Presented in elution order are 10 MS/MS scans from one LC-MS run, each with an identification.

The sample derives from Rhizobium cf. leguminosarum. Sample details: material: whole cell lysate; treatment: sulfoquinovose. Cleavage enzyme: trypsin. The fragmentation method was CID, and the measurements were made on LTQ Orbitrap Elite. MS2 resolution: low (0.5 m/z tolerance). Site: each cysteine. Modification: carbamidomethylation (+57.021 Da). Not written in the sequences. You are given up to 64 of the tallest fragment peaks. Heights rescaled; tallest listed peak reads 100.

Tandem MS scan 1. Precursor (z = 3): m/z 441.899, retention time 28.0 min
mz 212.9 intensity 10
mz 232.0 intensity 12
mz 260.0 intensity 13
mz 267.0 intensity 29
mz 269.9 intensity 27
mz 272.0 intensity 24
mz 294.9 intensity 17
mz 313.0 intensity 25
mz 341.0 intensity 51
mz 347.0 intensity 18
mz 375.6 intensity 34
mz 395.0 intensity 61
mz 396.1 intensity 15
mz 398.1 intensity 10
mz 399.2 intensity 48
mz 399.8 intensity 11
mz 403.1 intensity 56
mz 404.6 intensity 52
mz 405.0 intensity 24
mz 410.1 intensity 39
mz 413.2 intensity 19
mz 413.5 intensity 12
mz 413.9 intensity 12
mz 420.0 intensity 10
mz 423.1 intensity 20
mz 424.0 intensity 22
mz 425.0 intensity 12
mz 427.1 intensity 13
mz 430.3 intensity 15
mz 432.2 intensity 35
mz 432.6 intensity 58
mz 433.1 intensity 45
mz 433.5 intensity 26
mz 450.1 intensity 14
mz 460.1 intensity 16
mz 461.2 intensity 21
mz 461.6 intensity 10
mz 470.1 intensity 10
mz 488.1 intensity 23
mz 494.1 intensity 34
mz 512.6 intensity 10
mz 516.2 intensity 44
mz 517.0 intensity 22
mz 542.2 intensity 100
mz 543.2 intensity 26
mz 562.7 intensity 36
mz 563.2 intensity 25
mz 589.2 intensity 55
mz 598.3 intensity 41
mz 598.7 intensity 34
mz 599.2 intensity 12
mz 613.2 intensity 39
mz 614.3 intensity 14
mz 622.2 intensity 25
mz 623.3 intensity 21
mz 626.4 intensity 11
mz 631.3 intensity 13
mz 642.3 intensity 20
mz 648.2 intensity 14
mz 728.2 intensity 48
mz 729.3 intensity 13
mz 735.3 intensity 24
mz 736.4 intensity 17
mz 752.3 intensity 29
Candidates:
#1 GAAHLKDDIMPR (prob. 0.99)
Marked peaks: 272.0: y2, 403.1: y3, 404.6: b8(2+), 450.1: b5, 461.2: b9(2+), 494.1: y8(2+), 516.2: y4, 562.7: y9(2+), 598.3: y10(2+), 631.3: y5

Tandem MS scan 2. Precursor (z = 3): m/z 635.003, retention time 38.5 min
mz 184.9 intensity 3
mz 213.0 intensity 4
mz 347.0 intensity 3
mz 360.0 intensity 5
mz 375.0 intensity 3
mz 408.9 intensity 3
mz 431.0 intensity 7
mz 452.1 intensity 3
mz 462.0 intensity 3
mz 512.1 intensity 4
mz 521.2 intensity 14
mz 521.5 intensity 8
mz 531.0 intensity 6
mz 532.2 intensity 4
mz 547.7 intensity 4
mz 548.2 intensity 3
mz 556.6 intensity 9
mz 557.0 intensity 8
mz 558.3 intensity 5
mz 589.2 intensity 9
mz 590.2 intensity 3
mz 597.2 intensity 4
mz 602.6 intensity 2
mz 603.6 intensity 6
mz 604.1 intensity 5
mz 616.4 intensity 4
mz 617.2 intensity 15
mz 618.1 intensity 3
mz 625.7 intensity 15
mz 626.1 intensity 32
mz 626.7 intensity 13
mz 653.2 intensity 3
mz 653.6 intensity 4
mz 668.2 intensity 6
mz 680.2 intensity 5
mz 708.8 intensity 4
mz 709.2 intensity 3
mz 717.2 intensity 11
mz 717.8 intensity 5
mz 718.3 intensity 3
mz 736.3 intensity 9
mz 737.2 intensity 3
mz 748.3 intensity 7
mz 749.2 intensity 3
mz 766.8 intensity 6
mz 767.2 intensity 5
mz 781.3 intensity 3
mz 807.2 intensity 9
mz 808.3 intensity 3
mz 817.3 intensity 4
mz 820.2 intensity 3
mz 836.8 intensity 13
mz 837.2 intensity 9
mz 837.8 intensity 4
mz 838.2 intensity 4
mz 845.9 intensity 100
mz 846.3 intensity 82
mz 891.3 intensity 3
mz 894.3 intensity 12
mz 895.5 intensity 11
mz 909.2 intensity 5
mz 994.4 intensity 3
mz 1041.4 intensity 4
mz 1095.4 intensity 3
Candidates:
#1 IVGTVQVGAAQMPNQPHR (prob. 0.99)
Marked peaks: 717.2: y13(2+), 736.3: b8-H2O, 737.2: b8-H2O M+1, 748.3: y6, 749.2: y6 M+1, 836.8: y16-H2O(2+), 845.9: y16(2+)

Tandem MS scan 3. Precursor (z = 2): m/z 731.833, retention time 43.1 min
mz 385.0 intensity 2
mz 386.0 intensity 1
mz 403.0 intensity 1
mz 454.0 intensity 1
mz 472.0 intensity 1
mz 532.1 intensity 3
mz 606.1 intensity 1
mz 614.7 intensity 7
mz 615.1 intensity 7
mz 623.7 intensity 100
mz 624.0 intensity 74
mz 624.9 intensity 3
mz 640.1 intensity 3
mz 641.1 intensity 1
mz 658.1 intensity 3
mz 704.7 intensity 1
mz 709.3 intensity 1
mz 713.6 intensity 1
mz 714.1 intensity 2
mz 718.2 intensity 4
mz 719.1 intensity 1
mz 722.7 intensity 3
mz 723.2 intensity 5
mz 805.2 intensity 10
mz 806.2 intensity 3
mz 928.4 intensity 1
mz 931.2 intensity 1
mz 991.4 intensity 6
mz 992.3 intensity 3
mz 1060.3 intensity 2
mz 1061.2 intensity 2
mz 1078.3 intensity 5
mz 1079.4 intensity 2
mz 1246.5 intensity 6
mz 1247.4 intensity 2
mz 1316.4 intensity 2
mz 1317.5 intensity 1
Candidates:
#1 SEPASWSWEQQK (prob. 0.99)
Marked peaks: 385.0: b4, 454.0: b5-H2O, 472.0: b5, 532.1: y4, 614.7: y10-H2O(2+), 623.7: y10(2+), 640.1: b6-H2O, 658.1: b6, 718.2: y5, 719.1: y5 M+1, 722.7: parent-H2O(2+), 805.2: y6, 806.2: y6 M+1, 931.2: b8, 991.4: y7, 992.3: y7 M+1, 1078.3: y8, 1079.4: y8 M+1, 1246.5: y10, 1247.4: y10 M+1, 1316.4: b11, 1317.5: b11 M+1

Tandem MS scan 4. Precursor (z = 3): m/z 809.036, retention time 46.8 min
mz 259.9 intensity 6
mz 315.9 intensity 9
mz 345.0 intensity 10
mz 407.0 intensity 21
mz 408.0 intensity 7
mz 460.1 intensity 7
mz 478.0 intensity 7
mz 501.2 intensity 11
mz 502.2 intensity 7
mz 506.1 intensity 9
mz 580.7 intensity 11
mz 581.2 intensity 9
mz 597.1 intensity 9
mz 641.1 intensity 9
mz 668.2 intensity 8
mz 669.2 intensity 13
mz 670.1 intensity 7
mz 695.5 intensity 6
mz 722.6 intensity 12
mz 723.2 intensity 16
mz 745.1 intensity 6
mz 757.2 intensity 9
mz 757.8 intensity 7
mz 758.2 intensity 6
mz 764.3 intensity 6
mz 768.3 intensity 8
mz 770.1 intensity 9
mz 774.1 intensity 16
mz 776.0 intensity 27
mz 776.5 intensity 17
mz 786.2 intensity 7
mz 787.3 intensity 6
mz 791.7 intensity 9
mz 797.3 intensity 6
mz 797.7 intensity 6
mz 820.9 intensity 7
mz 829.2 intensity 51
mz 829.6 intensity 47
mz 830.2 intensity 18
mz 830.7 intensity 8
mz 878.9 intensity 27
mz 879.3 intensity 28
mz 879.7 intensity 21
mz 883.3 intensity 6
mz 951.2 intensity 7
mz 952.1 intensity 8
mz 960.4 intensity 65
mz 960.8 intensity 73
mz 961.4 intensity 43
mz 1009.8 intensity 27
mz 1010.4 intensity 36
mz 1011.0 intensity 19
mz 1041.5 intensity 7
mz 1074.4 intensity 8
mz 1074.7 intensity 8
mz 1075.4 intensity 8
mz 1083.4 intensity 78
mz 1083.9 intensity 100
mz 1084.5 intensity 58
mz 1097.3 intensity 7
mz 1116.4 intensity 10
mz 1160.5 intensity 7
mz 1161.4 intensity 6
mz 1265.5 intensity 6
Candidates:
#1 VCFVYVGSHTDGGYSQAHDLGR (prob. 0.99)
Marked peaks: 259.9: b2, 345.0: y3, 407.0: b3, 408.0: b3 M+1, 506.1: b4, 581.2: y11(2+), 597.1: y5, 668.2: y6, 669.2: b5, 670.1: b5 M+1, 757.2: y14(2+), 768.3: b6, 776.0: y21(3+), 829.2: y16(2+), 878.9: y17(2+), 883.3: y8, 960.8: y18(2+), 1010.4: y19(2+), 1074.7: y20-H2O(2+), 1083.9: y20(2+), 1160.5: y11, 1265.5: b11

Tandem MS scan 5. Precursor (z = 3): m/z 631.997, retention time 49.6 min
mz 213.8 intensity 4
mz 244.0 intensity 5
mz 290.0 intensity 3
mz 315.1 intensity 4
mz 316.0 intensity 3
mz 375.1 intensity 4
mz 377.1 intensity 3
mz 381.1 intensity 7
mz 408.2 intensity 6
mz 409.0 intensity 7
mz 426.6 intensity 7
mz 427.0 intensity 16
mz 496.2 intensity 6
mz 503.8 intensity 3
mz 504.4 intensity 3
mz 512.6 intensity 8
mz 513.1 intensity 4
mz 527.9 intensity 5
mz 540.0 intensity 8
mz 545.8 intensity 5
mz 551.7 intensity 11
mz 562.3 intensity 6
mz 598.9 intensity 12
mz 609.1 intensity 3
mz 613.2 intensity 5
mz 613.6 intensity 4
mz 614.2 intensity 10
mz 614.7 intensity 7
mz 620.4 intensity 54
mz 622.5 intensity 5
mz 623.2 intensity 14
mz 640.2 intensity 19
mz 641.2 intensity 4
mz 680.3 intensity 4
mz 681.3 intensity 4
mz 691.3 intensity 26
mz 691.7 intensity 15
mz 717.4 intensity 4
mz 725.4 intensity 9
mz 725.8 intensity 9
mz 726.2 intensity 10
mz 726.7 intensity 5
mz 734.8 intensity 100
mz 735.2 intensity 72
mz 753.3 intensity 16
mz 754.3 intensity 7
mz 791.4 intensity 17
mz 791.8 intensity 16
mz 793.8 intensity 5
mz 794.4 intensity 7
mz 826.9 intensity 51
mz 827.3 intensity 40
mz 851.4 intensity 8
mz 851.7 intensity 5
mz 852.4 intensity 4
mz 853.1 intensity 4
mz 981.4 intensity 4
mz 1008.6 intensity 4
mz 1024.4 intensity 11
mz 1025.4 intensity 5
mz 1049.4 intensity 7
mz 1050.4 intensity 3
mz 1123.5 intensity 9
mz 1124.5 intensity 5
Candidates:
#1 QLALSNASQEVINVHDR (prob. 0.99)
Marked peaks: 290.0: y2, 408.2: b4-H2O, 427.0: y3, 496.2: b5-NH3, 551.7: y15(3+), 598.9: y10(2+), 623.2: y5-NH3, 640.2: y5, 641.2: y5 M+1, 680.3: b7-H2O, 681.3: b7-NH3, 691.3: y12(2+), 725.4: b14-H2O(2+), 735.2: y13(2+), 753.3: y6, 754.3: y6 M+1, 791.4: y14(2+), 826.9: y15(2+), 851.4: b16-H2O(2+), 981.4: y8, 1024.4: b10-H2O, 1123.5: b11-H2O

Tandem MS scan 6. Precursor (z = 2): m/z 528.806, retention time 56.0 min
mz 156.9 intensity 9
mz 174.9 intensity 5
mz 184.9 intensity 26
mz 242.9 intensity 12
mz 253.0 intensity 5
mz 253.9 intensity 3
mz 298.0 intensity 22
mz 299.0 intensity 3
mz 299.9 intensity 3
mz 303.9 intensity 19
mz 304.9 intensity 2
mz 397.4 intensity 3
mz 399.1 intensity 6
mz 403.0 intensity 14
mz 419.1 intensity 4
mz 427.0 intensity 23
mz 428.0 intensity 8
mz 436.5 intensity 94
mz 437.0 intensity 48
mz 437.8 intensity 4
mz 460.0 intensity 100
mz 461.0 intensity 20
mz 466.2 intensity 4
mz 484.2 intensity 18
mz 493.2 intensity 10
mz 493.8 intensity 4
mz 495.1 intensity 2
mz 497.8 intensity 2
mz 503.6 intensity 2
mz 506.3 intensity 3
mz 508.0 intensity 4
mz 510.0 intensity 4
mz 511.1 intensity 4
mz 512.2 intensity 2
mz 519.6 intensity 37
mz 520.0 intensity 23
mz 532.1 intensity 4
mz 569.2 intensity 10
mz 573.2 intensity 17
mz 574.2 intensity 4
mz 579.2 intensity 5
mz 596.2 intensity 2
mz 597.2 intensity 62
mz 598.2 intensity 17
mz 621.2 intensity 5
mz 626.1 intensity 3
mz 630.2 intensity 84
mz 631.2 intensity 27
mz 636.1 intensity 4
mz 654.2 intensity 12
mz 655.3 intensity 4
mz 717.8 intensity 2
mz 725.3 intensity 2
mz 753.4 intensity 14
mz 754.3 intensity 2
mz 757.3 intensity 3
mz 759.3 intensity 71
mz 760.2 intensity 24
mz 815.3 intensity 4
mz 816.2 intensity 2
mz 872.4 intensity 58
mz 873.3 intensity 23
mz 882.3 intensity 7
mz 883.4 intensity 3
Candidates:
#1 ALLEGIGVER (prob. 0.99)
Marked peaks: 156.9: a2 or y1-H2O, 174.9: y1, 184.9: b2, 298.0: b3, 303.9: y2, 399.1: a4, 403.0: y3, 427.0: b4, 428.0: b4 M+1, 436.5: y8(2+), 460.0: y4, 461.0: y4 M+1, 466.2: b5-H2O, 484.2: b5, 493.2: y9(2+), 519.6: parent-H2O(2+), 569.2: a6, 573.2: y5, 574.2: y5 M+1, 579.2: b6-H2O, 597.2: b6, 598.2: b6 M+1, 630.2: y6, 631.2: y6 M+1, 636.1: b7-H2O, 654.2: b7, 655.3: b7 M+1, 725.3: a8, 753.4: b8, 754.3: b8 M+1, 759.3: y7, 760.2: y7 M+1, 872.4: y8, 873.3: y8 M+1, 882.3: b9, 883.4: b9 M+1

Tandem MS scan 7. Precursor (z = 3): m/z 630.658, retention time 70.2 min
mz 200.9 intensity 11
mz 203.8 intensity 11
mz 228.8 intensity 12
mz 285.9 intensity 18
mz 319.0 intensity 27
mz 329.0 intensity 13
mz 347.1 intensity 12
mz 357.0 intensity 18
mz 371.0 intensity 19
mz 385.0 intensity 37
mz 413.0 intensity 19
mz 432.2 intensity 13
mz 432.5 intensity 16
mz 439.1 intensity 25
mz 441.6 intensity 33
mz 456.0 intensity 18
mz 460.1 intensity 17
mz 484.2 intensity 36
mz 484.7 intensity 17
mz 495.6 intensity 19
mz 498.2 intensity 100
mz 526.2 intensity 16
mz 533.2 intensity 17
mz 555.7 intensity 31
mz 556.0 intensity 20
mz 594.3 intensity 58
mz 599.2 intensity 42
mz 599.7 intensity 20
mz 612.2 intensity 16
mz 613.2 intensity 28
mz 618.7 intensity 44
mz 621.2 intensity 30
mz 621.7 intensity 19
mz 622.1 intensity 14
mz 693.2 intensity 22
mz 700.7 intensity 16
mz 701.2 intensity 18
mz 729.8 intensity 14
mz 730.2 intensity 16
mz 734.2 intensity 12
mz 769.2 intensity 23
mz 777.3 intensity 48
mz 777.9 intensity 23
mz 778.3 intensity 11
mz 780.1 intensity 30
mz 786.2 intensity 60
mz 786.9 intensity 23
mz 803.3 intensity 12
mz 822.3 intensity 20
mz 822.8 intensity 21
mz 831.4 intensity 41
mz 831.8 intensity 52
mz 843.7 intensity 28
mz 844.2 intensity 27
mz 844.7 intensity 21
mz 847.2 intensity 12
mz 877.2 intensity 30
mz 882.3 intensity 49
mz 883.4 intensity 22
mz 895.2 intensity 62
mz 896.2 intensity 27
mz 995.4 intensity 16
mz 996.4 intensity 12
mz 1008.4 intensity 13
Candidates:
#1 DIIRPSSLLDSCTIDGK (prob. 0.99)
Marked peaks: 200.9: a2, 203.8: y2, 319.0: y3, 347.1: y6(2+), 385.0: b7(2+), 432.2: y4, 441.6: b8(2+), 498.2: b9(2+) or b4, 533.2: y5, 555.7: b10(2+), 599.2: b11(2+), 693.2: y6, 730.2: b13(2+), 769.2: b7, 777.3: b14-H2O(2+), 780.1: y7, 786.2: b14(2+), 831.8: y15(2+), 843.7: b15(2+), 882.3: b8, 883.4: b8 M+1, 895.2: y8, 896.2: y8 M+1, 995.4: b9, 996.4: b9 M+1, 1008.4: y9

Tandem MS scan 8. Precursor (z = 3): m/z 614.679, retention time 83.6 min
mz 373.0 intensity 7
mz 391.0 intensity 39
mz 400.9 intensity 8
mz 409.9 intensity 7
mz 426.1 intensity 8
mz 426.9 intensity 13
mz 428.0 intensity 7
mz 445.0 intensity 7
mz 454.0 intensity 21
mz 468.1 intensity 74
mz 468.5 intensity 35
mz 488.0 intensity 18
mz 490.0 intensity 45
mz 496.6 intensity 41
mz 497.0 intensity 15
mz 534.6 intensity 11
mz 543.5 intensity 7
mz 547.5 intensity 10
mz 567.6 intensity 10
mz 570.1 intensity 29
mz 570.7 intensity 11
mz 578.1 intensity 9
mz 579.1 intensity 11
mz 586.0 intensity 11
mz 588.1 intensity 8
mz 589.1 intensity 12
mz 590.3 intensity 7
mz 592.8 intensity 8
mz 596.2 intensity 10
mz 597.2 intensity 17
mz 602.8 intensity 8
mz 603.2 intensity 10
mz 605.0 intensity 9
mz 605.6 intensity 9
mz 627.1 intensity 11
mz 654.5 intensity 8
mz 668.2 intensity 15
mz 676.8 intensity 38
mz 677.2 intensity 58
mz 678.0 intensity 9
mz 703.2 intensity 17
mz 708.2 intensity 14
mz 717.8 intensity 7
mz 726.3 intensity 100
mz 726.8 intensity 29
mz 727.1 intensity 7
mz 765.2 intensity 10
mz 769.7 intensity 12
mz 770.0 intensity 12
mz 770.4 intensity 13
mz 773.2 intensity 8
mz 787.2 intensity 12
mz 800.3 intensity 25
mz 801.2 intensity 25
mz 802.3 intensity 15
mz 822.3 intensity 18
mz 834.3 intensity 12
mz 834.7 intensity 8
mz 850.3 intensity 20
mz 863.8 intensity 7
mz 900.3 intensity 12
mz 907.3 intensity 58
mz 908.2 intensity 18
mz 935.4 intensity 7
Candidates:
#1 RVPLLENLGFNVVSER (prob. 0.99)
Marked peaks: 373.0: y3-H2O, 391.0: y3, 454.0: y8(2+), 468.1: b8(2+), 490.0: y4, 496.6: b9(2+), 567.6: y10(2+), 570.1: b10(2+), 579.1: b5, 589.1: y5, 627.1: b11(2+), 677.2: b12(2+), 703.2: y6, 708.2: b6, 726.3: b13(2+), 769.7: b14(2+), 822.3: b7, 834.3: b15(2+) or y15-H2O(2+), 850.3: y7, 907.3: y8, 908.2: y8 M+1, 935.4: b8

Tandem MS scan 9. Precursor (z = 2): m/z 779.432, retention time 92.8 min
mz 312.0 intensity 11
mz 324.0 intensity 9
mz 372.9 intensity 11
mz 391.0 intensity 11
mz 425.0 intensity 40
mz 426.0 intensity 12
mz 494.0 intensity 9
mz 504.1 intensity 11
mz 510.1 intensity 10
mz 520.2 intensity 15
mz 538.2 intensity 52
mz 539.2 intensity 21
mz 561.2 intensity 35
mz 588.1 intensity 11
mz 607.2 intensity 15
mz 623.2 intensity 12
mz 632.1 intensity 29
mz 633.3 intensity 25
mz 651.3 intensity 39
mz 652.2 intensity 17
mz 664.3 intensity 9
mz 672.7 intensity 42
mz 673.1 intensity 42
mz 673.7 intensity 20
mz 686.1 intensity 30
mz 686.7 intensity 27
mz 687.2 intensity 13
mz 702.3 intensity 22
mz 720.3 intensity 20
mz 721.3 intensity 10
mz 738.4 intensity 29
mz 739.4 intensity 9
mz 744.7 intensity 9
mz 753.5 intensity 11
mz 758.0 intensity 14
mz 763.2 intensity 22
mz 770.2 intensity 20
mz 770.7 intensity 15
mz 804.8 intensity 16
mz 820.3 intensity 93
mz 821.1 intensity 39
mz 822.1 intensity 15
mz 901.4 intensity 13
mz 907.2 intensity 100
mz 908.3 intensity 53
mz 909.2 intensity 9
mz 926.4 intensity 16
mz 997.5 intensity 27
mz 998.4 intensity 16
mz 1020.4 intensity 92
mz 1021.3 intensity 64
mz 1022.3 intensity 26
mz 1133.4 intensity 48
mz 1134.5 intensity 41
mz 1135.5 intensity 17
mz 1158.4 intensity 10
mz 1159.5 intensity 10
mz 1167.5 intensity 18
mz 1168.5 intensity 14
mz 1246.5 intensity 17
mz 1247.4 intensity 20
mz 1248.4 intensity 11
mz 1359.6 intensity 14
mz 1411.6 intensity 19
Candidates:
#1 TPILILSGMAGIEDK (prob. 0.99)
Marked peaks: 312.0: b3, 391.0: y3, 425.0: b4, 426.0: b4 M+1, 504.1: y4, 520.2: b5-H2O, 538.2: b5, 539.2: b5 M+1, 561.2: y5, 632.1: y6, 651.3: b6, 652.2: b6 M+1, 720.3: b7-H2O, 721.3: b7-H2O M+1, 738.4: b7, 739.4: b7 M+1, 763.2: y7, 770.2: parent-H2O(2+), 820.3: y8, 821.1: y8 M+1, 907.2: y9, 908.3: y9 M+1, 926.4: b9, 997.5: b10, 998.4: b10 M+1, 1020.4: y10, 1021.3: y10 M+1, 1133.4: y11, 1134.5: y11 M+1, 1167.5: b12, 1168.5: b12 M+1, 1246.5: y12, 1359.6: y13, 1411.6: b14

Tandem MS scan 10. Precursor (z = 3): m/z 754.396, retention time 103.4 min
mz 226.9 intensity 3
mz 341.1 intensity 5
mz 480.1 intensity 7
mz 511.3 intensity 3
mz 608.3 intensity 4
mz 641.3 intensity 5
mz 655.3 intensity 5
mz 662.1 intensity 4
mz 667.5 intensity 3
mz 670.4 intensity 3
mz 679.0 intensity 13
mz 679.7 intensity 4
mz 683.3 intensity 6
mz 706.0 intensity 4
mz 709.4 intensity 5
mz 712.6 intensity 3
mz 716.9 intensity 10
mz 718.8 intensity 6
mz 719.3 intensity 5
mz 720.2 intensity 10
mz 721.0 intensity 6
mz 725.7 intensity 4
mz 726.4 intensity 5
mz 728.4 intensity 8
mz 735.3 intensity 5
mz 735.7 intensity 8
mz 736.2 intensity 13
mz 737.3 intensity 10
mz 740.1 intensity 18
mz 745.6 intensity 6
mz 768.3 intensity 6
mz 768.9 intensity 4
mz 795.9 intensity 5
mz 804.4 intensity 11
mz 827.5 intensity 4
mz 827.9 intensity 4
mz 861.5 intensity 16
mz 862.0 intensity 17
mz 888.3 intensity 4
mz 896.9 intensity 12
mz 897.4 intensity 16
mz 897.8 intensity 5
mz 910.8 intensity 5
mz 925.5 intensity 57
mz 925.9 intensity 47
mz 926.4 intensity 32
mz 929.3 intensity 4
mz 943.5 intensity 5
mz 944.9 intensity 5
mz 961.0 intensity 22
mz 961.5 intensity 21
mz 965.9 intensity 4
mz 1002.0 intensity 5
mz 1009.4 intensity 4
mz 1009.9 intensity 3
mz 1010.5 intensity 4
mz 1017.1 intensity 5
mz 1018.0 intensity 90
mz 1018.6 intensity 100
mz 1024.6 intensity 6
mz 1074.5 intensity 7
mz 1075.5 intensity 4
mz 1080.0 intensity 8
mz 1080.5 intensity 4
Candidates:
#1 LINAGADAVDEMLQGVLAAHPR (prob. 0.90)
Marked peaks: 341.1: b3, 480.1: y4, 655.3: b7, 679.0: y20(3+), 709.4: b8-NH3, 716.9: y21(3+), 718.8: y13(2+), 726.4: b8, 804.4: y15(2+), 861.5: y16(2+), 897.4: y17(2+), 925.5: y18(2+), 961.0: y19(2+), 1018.0: y20(2+)